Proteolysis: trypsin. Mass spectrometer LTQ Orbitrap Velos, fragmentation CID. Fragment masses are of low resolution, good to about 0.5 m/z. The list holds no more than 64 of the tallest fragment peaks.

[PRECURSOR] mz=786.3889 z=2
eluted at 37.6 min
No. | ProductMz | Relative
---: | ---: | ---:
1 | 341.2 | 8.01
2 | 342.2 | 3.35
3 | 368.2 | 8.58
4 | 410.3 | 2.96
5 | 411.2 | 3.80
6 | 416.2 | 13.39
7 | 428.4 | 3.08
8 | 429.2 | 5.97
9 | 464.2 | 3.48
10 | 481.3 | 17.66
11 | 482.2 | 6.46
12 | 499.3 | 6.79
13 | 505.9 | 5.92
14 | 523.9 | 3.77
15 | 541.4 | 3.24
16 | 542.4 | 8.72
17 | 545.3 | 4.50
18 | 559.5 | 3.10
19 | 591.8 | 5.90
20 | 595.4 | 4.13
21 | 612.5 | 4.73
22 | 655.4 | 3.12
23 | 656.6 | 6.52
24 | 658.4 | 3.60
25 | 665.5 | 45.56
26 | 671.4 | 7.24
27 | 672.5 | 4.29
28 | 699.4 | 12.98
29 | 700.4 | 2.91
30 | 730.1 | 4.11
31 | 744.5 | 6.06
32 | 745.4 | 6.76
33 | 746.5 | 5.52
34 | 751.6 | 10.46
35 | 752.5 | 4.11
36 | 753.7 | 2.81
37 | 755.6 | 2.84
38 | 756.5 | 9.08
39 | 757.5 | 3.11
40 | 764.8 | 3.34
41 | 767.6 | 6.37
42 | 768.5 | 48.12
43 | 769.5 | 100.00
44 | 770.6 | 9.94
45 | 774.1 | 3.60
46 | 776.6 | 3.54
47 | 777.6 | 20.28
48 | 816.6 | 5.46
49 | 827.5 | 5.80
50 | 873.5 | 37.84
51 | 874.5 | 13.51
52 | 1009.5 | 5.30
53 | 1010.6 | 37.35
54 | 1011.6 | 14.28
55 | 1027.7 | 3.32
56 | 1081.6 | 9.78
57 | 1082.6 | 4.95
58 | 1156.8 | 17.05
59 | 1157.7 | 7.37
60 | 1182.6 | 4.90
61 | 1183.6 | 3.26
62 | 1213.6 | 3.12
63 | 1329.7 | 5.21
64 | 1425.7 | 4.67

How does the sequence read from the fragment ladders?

The precursor ion (m/z 786.3889, charge 2+) has a neutral mass of 1570.763 Da.

Beginning at water plus a proton (19.018), read the y ions from the C-terminus:
y(n) 416.2: +397.2 = unidentified residues
y(n) 545.3: +129.1 = E
y(n) 658.4: +113.1 = L/I
y(n) 745.4: +87.0 = S
y(n) 816.6: +71.2 = A
y(n) 873.5: +56.9 = G
y(n) 1010.6: +137.1 = H
y(n) 1081.6: +71.0 = A
y(n) 1182.6: +101.0 = T
y(n) 1329.7: +147.1 = F
MH+ - last y ion: 242.1 = a gap consistent with E + L/I, or K/Q + N

The b series is read from the N-terminus and starts from a proton (1.007):
b(n) 699.4: +698.4 = unidentified residues
b(n) 756.5: +57.1 = G
b(n) 827.5: +71.0 = A
b(n) 1027.7: +200.2 = a gap consistent with A + E, or C + P, or L/I + S, or T + V
b(n) 1156.8: +129.1 = E
b(n) 1213.6: +56.8 = G
b(n) 1425.7: +212.1 = a gap consistent with D + P, or L/I + V
The last b ion falls 128.1 short of MH+ minus water, which corresponds to K/Q

What the steps support is (242.1 Da)FTAHGASLEG(212.1 Da)(K/Q); they leave the rest open. L stands for leucine or isoleucine, which have the same mass.

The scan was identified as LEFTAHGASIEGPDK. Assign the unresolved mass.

Gap 242.1 -> LE (242.127)
Gap 212.1 -> PD (212.080)
Its calculated mass is 1570.763 Da, and the precursor gives 1570.763.

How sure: 99%
Annotation: 341.2 y3-H2O, 416.2 y4, 541.4 y11++, 545.3 y5, 591.8 y12++, 658.4 y6, 665.5 y13++, 671.4 a6, 699.4 b6, 700.4 b6 isotope, 730.1 y14++, 745.4 y7, 756.5 b7, 757.5 b7 isotope, 777.6 precursor-H2O++, 816.6 y8, 827.5 b8, 873.5 y9, 874.5 y9 isotope, 1009.5 b10-H2O, 1010.6 y10, 1011.6 y10 isotope, 1027.7 b10, 1081.6 y11, 1082.6 y11 isotope, 1156.8 b11, 1157.7 b11 isotope, 1182.6 y12, 1183.6 y12 isotope, 1213.6 b12, 1329.7 y13, 1425.7 b14